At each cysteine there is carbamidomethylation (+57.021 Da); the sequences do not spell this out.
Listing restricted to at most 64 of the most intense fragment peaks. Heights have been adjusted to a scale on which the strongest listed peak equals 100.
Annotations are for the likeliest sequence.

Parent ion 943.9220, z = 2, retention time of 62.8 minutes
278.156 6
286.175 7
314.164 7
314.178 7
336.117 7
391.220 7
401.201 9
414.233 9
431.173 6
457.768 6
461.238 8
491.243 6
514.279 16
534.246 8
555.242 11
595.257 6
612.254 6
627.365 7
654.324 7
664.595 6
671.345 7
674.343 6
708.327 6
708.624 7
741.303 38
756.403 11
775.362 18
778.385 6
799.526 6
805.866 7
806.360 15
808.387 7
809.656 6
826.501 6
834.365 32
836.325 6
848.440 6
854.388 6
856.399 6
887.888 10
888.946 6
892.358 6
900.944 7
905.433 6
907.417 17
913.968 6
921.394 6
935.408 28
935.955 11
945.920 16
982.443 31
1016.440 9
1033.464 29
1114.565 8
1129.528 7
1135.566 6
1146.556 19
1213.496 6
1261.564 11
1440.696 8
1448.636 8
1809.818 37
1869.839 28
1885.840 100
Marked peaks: y(6) (674.343); y(7) +C (834.365); y(9) +QA (1033.464); y(10) +L (1146.556); y(14)++ (805.866); b(4) (555.242); b(5) +G (612.254); b(6) +E (741.303); b(7) +L (854.388); b(8) +Q (982.443); b(10) +AC (1213.496); y(9)-NH3 (1016.440); y(10)-NH3 (1129.528); prec-NH3++ (935.408); internal YDG (336.117)
Leading candidate: LYYDGELQACADVVDR, confident
Modifications: only the fixed ones | Error: -11.7 ppm | Explained intensity: 31% | Bond coverage: 8 of 15 | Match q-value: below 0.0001 | Protein match: Putative helicase MOV-10 (MOV10, Q0V8H6) | Taxon: Bos taurus | Neutral mass: 1885.829 Da | Stretches of unproven order: L1-Y2, Y3-D4, A11-R16

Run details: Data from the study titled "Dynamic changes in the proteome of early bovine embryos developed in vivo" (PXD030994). Species: Bos taurus. Embryo pools lysed, reduced, alkylated and Trypsin/LysC digested with PreOmics iST kit; one embryo-equivalent (~300 ng) on Aurora C18 nanoLC column, 120 min gradient, timsTOF Pro DDA-PASEF; spectral counting quantification. Protein cleavage by trypsin. The mass spectrometer was timsTOF Pro.